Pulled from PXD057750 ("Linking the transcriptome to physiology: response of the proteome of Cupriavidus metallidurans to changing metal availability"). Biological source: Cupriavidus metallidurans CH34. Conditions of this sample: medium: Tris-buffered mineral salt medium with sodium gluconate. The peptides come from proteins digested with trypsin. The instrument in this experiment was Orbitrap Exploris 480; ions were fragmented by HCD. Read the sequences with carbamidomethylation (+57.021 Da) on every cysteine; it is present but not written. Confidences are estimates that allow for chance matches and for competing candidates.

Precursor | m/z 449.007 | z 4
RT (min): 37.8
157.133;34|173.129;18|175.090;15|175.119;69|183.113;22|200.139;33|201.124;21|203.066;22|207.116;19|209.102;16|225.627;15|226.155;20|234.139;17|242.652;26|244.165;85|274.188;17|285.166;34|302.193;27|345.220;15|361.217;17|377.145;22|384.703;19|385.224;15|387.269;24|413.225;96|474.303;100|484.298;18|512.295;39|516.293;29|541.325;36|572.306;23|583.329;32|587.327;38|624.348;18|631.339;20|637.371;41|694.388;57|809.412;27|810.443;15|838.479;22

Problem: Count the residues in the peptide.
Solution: Number of residues: 15.

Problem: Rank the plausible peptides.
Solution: RQQVAEPLRQEITPK, probability 99%

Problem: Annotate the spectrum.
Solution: b3(2+) (207.116); y2-H2O (226.155); y2 (244.165); b2 (285.166); y9(3+) (361.217); a3 (385.224); b3 (413.225); a4 (484.298); b4 (512.295); y9(2+) (541.325); b5 (583.329); int PLRQE (624.348); y14-NH3(2+) (810.443)

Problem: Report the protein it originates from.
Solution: ATP-dependent protease ATPase subunit HslU (hslU, Q1LS58), residues 34 to 48.

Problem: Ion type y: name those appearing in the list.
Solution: y2 and y9.

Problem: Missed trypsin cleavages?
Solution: 2; cleavage was missed after R1 and R9.

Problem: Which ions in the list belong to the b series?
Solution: b2, b3, b4 and b5.